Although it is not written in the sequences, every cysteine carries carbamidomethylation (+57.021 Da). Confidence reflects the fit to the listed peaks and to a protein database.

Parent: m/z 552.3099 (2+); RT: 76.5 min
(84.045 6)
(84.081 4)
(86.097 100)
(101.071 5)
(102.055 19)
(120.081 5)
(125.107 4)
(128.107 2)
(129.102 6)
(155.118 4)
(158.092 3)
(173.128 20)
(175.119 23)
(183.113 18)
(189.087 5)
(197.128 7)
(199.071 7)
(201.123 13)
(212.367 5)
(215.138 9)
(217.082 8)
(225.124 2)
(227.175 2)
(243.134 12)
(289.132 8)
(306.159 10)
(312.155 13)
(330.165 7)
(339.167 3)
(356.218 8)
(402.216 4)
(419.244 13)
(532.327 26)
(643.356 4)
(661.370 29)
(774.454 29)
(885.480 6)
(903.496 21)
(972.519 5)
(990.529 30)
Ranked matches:
1) LSELELLMR, probability 99%
Modifications: none
Elemental formula: C48H86N12O15S
Theoretical neutral mass: 1102.6056 Da
Precursor error: -0.3 ppm
Share of listed intensity explained: 91%
Residues the ladder does not order: none
Identified fragments: imm. E-H2O at 84.045; imm. L/I at 86.097; imm. E at 102.055; y1-NH3 at 158.092; a2 at 173.128; y1 at 175.119; b2-H2O at 183.113; internal SE-CO at 189.087; internal SE-H2O at 199.071; b2 at 201.123; internal EL-CO at 215.138; internal SE at 217.082; internal EL-H2O at 225.124; internal LL at 227.175; internal EL at 243.134; y2-NH3 at 289.132; y2 at 306.159; b3-H2O at 312.155; b3 at 330.165; internal LEL at 356.218; y3-NH3 at 402.216; y3 at 419.244; y4 at 532.327; y5-H2O at 643.356; y5 at 661.370; y6 at 774.454; y7-H2O at 885.480; y7 at 903.496; y8-H2O at 972.519; y8 at 990.529

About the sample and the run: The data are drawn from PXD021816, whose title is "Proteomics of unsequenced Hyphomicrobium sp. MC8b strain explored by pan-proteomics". The sample was taken from Hyphomicrobium sp. MC8b. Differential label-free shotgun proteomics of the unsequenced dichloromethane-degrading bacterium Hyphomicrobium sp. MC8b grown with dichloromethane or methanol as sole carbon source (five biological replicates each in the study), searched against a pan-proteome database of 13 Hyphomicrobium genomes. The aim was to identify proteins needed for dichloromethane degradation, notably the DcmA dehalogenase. Experimental condition: strain: MC8b; material: cells; medium: mineral minimal medium; time: exponential phase; genome: PRJEB40967. The protease used was trypsin. The experiment used Q Exactive HF as its mass spectrometer.